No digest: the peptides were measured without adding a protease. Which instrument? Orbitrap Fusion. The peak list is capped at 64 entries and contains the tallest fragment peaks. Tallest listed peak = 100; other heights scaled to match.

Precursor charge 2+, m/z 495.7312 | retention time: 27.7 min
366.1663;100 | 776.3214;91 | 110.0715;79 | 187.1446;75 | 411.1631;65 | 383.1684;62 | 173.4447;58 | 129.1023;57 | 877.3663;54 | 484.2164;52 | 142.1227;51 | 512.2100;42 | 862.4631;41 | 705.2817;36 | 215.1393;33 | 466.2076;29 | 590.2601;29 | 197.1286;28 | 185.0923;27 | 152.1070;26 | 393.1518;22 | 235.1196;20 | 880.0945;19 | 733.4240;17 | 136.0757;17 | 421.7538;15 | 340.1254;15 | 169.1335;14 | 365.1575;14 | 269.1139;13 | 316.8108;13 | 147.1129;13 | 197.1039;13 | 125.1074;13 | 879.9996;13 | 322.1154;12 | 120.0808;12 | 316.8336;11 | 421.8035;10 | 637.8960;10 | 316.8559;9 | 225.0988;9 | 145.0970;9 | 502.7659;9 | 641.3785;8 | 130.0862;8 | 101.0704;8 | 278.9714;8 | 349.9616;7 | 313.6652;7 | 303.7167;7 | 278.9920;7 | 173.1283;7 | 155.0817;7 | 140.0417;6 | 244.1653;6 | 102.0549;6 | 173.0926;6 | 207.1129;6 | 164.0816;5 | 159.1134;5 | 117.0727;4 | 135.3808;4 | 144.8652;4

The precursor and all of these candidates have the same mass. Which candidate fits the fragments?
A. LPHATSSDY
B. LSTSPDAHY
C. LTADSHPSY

The peptide is LTADSHPSY (C).

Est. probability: 99%
What each peak is:
ion	m/z
imm H	110.0715
imm Y	136.0757
a2	187.1446
b2-H2O	197.1286
b2	215.1393
y2	269.1139
internal DSH-H2O	322.1154
internal DSH	340.1254
y3	366.1663
internal ADSH	411.1631
y5	590.2601
y6	705.2817
y7	776.3214
y8	877.3663